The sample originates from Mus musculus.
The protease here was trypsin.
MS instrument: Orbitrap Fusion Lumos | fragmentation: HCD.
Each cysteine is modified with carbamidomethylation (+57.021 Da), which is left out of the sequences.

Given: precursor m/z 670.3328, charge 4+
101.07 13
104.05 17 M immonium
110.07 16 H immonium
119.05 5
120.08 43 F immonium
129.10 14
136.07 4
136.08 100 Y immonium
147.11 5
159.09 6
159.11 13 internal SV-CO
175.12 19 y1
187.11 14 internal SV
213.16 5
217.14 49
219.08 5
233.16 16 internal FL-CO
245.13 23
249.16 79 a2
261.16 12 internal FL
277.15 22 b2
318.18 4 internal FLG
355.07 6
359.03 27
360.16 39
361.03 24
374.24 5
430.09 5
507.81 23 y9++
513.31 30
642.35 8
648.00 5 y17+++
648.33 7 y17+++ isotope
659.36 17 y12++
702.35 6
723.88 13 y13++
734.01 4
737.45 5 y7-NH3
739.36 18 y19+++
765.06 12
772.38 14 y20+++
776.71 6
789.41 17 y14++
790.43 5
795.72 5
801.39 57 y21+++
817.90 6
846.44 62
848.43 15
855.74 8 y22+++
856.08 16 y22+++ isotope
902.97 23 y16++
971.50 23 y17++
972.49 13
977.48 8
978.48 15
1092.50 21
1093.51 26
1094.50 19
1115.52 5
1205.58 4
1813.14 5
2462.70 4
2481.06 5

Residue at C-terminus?
Arginine, i.e. R.

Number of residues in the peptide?
It contains 23 residues.

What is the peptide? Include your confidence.
LYSVNCHLNMETSDFLGGLRPVR
Match probability: 99%
Competing matches: none in contention

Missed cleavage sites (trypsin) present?
No, none.